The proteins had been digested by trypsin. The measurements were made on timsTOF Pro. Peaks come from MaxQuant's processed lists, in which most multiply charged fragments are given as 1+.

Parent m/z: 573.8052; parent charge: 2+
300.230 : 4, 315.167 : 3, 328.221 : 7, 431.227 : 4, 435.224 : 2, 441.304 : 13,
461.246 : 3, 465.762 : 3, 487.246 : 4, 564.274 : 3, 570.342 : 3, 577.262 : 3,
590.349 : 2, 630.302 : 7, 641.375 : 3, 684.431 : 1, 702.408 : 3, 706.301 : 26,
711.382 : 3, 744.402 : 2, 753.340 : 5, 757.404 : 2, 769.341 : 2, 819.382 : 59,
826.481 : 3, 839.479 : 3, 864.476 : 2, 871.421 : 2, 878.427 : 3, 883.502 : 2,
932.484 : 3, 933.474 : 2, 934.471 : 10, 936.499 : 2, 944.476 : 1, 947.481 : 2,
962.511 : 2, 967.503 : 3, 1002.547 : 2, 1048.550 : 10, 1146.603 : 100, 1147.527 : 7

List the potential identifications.
1) K[hydroxyisobutyryl]LLEGEESR, good, 90%

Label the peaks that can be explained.
1146.603 → precursor
819.382 → y_7
706.301 → y_6
441.304 → b_3
328.221 → b_2
300.230 → a_2
570.342 → b_4
577.262 → y_5
932.484 → y_8